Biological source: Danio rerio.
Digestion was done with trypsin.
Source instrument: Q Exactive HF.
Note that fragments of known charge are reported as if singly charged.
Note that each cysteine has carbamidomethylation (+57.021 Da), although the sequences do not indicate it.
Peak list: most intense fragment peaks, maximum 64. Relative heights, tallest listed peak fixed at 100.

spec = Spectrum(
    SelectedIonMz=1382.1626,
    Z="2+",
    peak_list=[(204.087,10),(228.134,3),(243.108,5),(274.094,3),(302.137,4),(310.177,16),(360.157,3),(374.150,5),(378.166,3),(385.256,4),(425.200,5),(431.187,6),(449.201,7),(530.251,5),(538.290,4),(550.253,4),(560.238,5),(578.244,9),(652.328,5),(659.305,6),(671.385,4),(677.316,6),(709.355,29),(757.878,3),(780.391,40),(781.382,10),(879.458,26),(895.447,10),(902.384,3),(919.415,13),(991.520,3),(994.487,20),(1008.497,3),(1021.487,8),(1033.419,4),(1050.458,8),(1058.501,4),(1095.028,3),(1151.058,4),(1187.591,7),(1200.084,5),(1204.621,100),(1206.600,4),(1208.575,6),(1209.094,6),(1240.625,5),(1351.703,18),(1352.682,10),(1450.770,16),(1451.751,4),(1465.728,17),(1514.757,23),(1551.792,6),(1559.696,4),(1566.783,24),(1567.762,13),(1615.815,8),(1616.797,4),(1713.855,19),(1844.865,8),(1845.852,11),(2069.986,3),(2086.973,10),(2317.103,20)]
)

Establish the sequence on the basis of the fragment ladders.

Charge 2+ and m/z 1382.1626 put the neutral mass of the precursor at 2762.311 Da.

From a start of water plus a proton (19.018), the y ions read from the C-terminal end:
y2 310.177: +291.159 = a gap that may be K + Y (this step gives no order)
y3 425.200: +115.023 = D
y4 538.290: +113.090 = L/I
y5 652.328: +114.038 = N
y6 709.355: +57.027 = G
y7 780.391: +71.036 = A
y8 879.458: +99.067 = V
y9 994.487: +115.029 = D
y11 1204.621: +210.134 = a gap that may be L/I + P (this step gives no order)
y12 1351.703: +147.082 = F
y13 1465.728: +114.025 = N
y14 1566.783: +101.055 = T
y15 1713.855: +147.072 = F
Gap between the last y ion and the whole peptide (MH+): 1049.46 = unidentified residues

Reading the b ions from the N-terminus, with a proton (1.007) as the start:
b ion 378.166: +377.159 = unidentified residues
b ion 449.201: +71.035 = A
b ion 578.244: +129.043 = E
b ion 677.316: +99.072 = V
b ion 919.415: +242.099 = a gap that may be N + Q (this step gives no order)
b ion 1050.458: +131.043 = M
b ion 1559.696: +509.238 = unidentified residues

That gives <gap 377.159>AEV<gap 242.099>MFTNF<gap 210.134>DVAGNLD<gap 291.159>; these steps do not settle the rest. L = Leu or Ile.

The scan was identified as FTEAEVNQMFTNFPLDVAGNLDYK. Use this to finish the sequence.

- FTE: calculated 377.159, observed 377.159
- NQ: calculated 242.102, observed 242.099
- PL: calculated 210.137, observed 210.134
- YK: calculated 291.158, observed 291.159
Whole peptide: calculated 2762.290 Da, measured 2762.311.

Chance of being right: 0.99
Assignments: internal-NL (228.134), internal-NQ (243.108), internal-TEA (302.137), y2 (310.177), b3-H2O (360.157), internal-NQM (374.150), b3 (378.166), y3 (425.200), b4-H2O (431.187), b4 (449.201), y4 (538.290), a5 (550.253), b5-H2O (560.238), b5 (578.244), y5 (652.328), b6-H2O (659.305), b6 (677.316), y6 (709.355), y7 (780.391), y8 (879.458), b8-NH3 (902.384), b8 (919.415), y9 (994.487), b9-NH3 (1033.419), b9 (1050.458), y11-NH3 (1187.591), y11 (1204.621), y12 (1351.703), y13 (1465.728), b13 (1559.696), y14 (1566.783), y15 (1713.855), y16 (1844.865), y18-NH3 (2069.986), y18 (2086.973)